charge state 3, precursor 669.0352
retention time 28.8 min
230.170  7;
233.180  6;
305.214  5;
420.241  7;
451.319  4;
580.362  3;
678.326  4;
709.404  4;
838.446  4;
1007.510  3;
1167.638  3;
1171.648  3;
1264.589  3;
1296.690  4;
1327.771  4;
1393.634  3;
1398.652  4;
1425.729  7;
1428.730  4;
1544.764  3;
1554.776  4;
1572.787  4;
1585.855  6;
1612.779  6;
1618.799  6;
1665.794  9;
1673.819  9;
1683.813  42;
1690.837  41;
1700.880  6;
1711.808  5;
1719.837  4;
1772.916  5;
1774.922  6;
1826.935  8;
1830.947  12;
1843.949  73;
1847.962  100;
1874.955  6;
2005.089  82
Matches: {"(+304.21)-DEEGK(+304.21)EEEK(+304.21)": "fairly confident, 90%"}
Mods: a TMTpro tag on the N-terminus, a TMTpro tag on K5 and a TMTpro tag on K9 | Theoretical neutral mass: 2004.0833 Da | Matched intensity: 27% | Backbone bonds with an ion: 6 of 8 | Protein: Calnexin (Canx, P35565) | Organism: Rattus norvegicus
Marked peaks: 305.21 [whole tag] | 420.24 [b1] | 451.32 [y1] | 580.36 [y2] | 678.33 [b3] | 709.40 [y3] | 838.45 [y4] | 1296.69 [b6] | 1327.77 [y6] | 1425.73 [b7] | 1554.78 [b8] | 1585.86 [y8] | 2005.09 [precursor]

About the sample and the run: The analysed material came from Rattus norvegicus. Digestion was done with trypsin. Spectrometer: Q Exactive HF.